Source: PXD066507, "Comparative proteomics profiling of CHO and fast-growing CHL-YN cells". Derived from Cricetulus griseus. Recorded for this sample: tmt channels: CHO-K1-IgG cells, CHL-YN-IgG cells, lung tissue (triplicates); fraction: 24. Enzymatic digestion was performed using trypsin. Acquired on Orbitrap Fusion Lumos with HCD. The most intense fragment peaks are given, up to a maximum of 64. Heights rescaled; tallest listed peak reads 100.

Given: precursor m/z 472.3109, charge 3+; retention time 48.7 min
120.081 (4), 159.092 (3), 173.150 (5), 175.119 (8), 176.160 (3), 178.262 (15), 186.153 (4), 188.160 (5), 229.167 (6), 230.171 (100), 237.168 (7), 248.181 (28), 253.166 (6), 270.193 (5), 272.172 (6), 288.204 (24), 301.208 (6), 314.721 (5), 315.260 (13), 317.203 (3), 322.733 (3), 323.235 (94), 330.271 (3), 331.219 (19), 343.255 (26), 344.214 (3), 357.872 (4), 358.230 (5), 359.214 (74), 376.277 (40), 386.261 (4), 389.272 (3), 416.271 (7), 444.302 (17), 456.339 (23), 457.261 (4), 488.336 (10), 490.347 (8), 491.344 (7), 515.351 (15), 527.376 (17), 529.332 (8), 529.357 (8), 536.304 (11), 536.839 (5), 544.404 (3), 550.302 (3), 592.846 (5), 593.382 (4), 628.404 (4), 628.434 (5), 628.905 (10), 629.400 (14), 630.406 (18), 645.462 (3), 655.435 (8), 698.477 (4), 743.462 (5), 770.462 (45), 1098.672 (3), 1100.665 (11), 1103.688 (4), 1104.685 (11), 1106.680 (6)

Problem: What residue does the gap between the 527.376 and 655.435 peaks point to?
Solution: The observed gap, 128.059, agrees with the residue mass of glutamine (Q), 128.059.

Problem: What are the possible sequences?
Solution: [TMT6plex]-LLAQDIRK[TMT6plex] [98%]

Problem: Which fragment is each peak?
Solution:
mz,ion
376.277,y1
645.462,y3
323.235,y3++
536.839,y7++
358.230,y7+++
343.255,b1
456.339,b2
527.376,b3
655.435,b4
770.462,b5
515.351,y2-NH3
628.434,y3-NH3
314.721,y3-NH3++
743.462,y4-NH3
315.260,a1
230.171,intact tag